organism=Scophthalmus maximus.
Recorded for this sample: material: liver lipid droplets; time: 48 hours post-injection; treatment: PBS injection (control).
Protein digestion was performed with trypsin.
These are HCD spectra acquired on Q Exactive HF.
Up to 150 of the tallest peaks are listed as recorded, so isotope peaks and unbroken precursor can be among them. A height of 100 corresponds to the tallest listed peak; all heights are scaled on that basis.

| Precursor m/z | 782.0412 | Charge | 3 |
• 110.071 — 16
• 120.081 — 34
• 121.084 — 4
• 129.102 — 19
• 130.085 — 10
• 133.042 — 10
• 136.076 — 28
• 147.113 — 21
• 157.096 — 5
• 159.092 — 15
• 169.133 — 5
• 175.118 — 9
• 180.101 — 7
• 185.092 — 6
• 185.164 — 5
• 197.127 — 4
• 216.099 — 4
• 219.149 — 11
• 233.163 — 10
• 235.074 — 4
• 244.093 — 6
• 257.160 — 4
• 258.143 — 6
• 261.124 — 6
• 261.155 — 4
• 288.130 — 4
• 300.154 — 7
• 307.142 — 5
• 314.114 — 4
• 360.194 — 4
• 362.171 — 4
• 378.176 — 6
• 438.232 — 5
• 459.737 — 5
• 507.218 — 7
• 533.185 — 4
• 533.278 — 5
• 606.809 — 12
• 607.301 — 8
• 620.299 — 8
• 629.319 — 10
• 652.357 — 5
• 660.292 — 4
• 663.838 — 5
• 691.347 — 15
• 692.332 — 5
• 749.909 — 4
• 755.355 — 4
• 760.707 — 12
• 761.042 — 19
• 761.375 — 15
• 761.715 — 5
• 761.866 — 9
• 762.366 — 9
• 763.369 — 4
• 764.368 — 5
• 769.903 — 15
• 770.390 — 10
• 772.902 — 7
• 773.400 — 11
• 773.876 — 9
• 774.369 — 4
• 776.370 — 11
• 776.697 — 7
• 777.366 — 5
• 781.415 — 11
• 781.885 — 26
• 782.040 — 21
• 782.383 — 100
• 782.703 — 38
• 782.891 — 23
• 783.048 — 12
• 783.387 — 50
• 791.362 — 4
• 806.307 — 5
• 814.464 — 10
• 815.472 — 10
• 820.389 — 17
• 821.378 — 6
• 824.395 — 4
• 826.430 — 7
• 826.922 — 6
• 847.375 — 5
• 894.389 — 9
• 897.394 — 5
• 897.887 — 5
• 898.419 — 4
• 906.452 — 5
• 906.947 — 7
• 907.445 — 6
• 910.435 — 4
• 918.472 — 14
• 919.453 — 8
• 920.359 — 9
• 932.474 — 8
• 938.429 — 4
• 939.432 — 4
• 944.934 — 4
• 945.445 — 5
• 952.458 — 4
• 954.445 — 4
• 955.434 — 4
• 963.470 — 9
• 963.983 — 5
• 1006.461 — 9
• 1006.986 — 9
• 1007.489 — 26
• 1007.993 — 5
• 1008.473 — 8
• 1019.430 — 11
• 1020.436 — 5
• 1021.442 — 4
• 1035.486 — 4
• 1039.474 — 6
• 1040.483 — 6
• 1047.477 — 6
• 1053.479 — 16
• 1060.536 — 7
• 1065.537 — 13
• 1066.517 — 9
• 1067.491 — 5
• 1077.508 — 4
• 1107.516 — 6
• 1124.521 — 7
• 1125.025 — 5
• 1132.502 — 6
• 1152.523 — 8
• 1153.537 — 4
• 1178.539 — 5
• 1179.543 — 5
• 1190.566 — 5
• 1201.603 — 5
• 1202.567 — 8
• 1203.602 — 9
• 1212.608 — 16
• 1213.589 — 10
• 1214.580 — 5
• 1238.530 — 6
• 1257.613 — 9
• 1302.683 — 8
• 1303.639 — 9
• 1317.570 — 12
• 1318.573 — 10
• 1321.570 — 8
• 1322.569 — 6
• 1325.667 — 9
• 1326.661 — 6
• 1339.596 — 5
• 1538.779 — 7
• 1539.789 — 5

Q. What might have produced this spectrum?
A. PSM(+15.99)SNC(+57.02)IGGVIFFHETLYQK - 99%

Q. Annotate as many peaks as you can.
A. 147.113 is y1+ +K; 438.232 is y3+ +YQ; 652.357 is y5+ +TL; 918.472 is y7+ +HE; 459.737 is y7++; 1065.537 is y8+ +F; 533.278 is y8++; 1212.608 is y9+ +F; 606.809 is y9++; 1325.667 is y10+ +I; 1538.779 is y13+ +GGV; 769.903 is y13++; 826.430 is y14++ +I; 906.452 is y15++ +C(+57.02); 963.470 is y16++ +N; 1006.986 is y17++ +S; 185.092 is b2+ +PS; 806.307 is b7+; 920.359 is b9+ +GG; 1019.430 is b10+ +V; 1132.502 is b11+ +I; 897.394 is b16++; 1035.486 is b18++ +LY; 129.102 is y1-H2O+; 130.085 is y1-NH3+; 257.160 is y2-H2O+; 258.143 is y2-NH3+; 764.368 is y6-NH3+; 314.114 is b3-H2O+; 944.934 is b17-H2O++; 157.096 is a2+; 760.707 is precursor-CH4SO+++; 776.370 is precursor-NH3+++; 782.040 is precursor+++; 110.071 is immonium H; 120.081 is immonium F; 133.042 is immonium C(cam); 136.076 is immonium Y; 121.084 is immonium F M+1; 761.042 is precursor-CH4SO+++ M+1; 761.375 is precursor-CH4SO+++ M+2; 761.715 is precursor-CH4SO+++ M+3; 906.947 is y15++ M+1; 907.445 is y15++ M+2; 1020.436 is b10+ M+1; 1021.442 is b10+ M+2; 1326.661 is y10+ M+1; 1539.789 is y13+ M+1

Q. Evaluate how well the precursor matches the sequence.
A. Computed m/z 782.0415, giving -0.4 ppm error.